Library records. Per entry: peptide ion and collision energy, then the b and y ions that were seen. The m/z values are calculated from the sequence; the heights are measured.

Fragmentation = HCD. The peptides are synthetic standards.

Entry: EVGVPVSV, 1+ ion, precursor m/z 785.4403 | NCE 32
[205.118,17] = y2
[229.118,9] = b2
[286.140,25] = b3
[304.187,5] = y3
[385.208,6] = b4
[401.239,100] = y4
[482.261,4] = b5
[500.308,1] = y5
[581.329,2] = b6

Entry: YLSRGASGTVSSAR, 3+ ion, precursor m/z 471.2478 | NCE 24
[175.119,2] = y1
[210.614,3] = y4 2+
[246.156,3] = y2
[260.148,8] = y5 2+
[260.648,2] = b4 2+
[277.155,10] = b2
[310.672,5] = y6 2+
[324.677,1] = b6 2+
[333.188,15] = y3
[368.193,1] = b7 2+
[382.698,1] = y8 2+
[396.704,2] = b8 2+
[420.220,97] = y4
[447.227,7] = b9 2+
[496.762,2] = b10 2+
[519.289,33] = y5
[520.288,7] = b4
[540.278,2] = b11 2+
[568.294,100] = y12 2+
[620.336,6] = y6
[624.836,32] = y13 2+
[648.346,6] = b6
[677.358,5] = y7
[735.378,6] = b7
[764.390,3] = y8
[792.400,12] = b8
[893.448,28] = b9
[992.516,3] = b10

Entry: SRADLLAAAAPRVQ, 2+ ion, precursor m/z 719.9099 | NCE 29
[430.204,100] = b4
[597.341,60] = b12 2+
[646.875,40] = b13 2+
[656.373,20] = b6
[712.410,40] = y7
[783.447,40] = y8
[896.531,20] = y9
[940.521,40] = b10
[1009.615,60] = y10

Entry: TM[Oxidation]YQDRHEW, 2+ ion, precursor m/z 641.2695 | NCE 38
[205.097,12] = y1
[249.090,47] = b2
[412.154,3] = b3
[471.199,12] = y3
[474.703,8] = b7 2+
[517.228,13] = y7 2+
[539.225,4] = b8 2+
[627.300,23] = y4
[742.327,25] = y5
[811.340,10] = b6
[870.385,50] = y6
[948.399,5] = b7
[1033.449,100] = y7